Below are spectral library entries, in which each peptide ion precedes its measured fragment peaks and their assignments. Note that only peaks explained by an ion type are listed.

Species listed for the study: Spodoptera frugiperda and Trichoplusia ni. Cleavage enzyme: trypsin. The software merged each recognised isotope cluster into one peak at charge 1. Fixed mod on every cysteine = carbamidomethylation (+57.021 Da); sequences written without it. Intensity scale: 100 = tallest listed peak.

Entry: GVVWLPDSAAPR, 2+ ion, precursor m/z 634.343
{129.102, 8} <a2>
{157.097, 3} <b2>
{159.078, 1} <internal SA>
{159.092, 10} <imm. W>
{183.148, 2} <internal LP-CO>
{211.144, 2} <internal LP>
{255.146, 2} <y2-NH3>
{256.166, 8} <b3>
{272.175, 6} <y2>
{286.155, 10} <internal VW>
{357.184, 7} <y7^2>
{442.244, 6} <b4>
{501.280, 15} <y5>
{555.326, 2} <b5>
{713.358, 100} <y7>
{826.443, 29} <y8>
{1012.523, 26} <y9>
{1111.594, 2} <y10>
How sure: 0.99

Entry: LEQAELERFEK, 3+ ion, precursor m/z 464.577
{120.081, 4} <imm. F>
{129.102, 18} <y1-H2O>
{130.086, 11} <y1-NH3>
{147.113, 20} <y1>
{172.109, 5} <internal QA-CO>
{183.077, 7} <internal AE-H2O>
{200.102, 7} <internal QA>
{201.087, 7} <internal AE>
{215.139, 62} <a2>
{243.134, 27} <b2>
{311.136, 15} <internal EQA-H2O>
{329.145, 10} <internal EQA>
{423.222, 5} <y3>
{475.753, 8} <y7^2>
{566.295, 52} <y9-H2O^2>
{579.325, 18} <y4>
{690.358, 4} <y5-H2O>
{708.370, 39} <y5>
{821.455, 46} <y6>
{932.483, 11} <y7-H2O>
{950.493, 46} <y7>
{1021.535, 81} <y8>
{1132.571, 100} <y9-NH3>
{1149.596, 19} <y9>
{1260.621, 48} <y10-H2O>
{1278.639, 42} <y10>
How sure: 0.99

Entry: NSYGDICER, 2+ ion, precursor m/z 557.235
{112.087, 7} <imm. R-NH3>
{133.043, 6} <imm. C(cam)>
{136.076, 96} <imm. Y>
{158.092, 14} <y1-NH3>
{174.087, 43} <a2>
{175.119, 100} <y1>
{184.072, 8} <b2-H2O>
{202.082, 25} <b2>
{287.134, 11} <y2-NH3>
{304.161, 46} <y2>
{336.118, 6} <internal YGD>
{347.136, 6} <b3-H2O>
{365.146, 7} <b3>
{447.164, 13} <y3-NH3>
{464.191, 25} <y3>
{577.277, 62} <y4>
{692.304, 21} <y5>
{749.324, 94} <y6>
{912.385, 48} <y7>
How sure: 0.99